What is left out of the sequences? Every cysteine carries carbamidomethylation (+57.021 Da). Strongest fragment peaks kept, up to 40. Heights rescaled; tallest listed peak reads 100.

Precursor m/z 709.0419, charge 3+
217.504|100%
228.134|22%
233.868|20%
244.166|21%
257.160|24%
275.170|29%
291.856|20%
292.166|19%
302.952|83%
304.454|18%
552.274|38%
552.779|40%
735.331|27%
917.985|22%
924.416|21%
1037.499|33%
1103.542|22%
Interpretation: YKLNVDQKVIQAGMFDQK [0.60]; else something else [0.40]
Peak assignments: y2 +QK (275.170); y8 (924.416); y9 +I (1037.499); b2 +YK (292.166); y2-H2O (257.160)

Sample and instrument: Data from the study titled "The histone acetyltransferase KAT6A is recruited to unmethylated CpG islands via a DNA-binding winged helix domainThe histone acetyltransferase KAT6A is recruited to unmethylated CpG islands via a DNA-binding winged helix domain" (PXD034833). Biological source: Homo sapiens. The sample: strain: HEK293; material: cells; extract: FLAG immunoprecipitation. Proteolysis was carried out with trypsin. The spectra come from Q Exactive HF, and fragmentation was by HCD.